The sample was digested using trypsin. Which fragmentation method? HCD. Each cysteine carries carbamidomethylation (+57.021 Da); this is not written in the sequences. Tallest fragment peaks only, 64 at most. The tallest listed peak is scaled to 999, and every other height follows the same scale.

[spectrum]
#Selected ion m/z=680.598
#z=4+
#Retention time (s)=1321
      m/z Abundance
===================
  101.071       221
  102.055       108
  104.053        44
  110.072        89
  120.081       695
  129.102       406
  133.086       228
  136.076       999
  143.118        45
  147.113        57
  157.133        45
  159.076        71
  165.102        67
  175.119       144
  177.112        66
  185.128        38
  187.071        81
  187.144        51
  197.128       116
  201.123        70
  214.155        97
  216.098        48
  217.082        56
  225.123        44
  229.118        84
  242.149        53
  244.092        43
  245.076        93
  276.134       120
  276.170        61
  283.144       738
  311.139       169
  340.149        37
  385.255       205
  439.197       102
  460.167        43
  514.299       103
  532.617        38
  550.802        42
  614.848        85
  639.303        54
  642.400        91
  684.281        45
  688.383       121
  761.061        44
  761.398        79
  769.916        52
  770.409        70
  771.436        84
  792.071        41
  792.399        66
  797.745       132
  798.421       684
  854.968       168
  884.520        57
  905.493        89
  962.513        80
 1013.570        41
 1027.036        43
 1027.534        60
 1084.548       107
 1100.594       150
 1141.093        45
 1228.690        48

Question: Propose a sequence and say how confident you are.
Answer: YFQLDENTIGYFKSELEKEPLR
Certainty: 0.99

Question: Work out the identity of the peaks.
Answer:
| m/z | ion |
|---|---|
| 101.071 | imm(Q) |
| 102.055 | imm(E) |
| 120.081 | imm(F) |
| 136.076 | imm(Y) |
| 175.119 | y1 |
| 201.123 | internal-LD-CO |
| 214.155 | internal-QL-CO |
| 216.098 | internal-NT |
| 217.082 | internal-SE |
| 229.118 | internal-LD |
| 242.149 | internal-QL |
| 244.092 | internal-EN |
| 245.076 | internal-DE |
| 276.134 | internal-FQ |
| 276.170 | internal-FK |
| 283.144 | a2 |
| 311.139 | b2 |
| 385.255 | y3 |
| 439.197 | b3 |
| 460.167 | internal-DENT |
| 514.299 | y4 |
| 532.617 | y13(3+) |
| 550.802 | y9(2+) |
| 614.848 | y10(2+) |
| 642.400 | y5 |
| 688.383 | y11(2+) |
| 761.061 | y19(3+) |
| 761.398 | y12-NH3(2+) |
| 769.916 | y12(2+) |
| 771.436 | y6 |
| 798.421 | y13(2+) |
| 854.968 | y14(2+) |
| 884.520 | y7 |
| 905.493 | y15(2+) |
| 962.513 | y16(2+) |
| 1013.570 | y8 |
| 1027.036 | y17(2+) |
| 1027.534 | y17(2+)+i |
| 1084.548 | y18(2+) |
| 1100.594 | y9 |
| 1141.093 | y19(2+) |
| 1228.690 | y10 |

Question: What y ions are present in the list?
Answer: y1, y3, y4, y5, y6, y7, y8, y9, y10, y11, y12, y13, y14, y15, y16, y17, y18 and y19.

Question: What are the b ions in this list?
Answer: b2 and b3.

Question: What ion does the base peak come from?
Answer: Ion: imm(Y). m/z: 136.076. Corresponds to the immonium ion of tyrosine.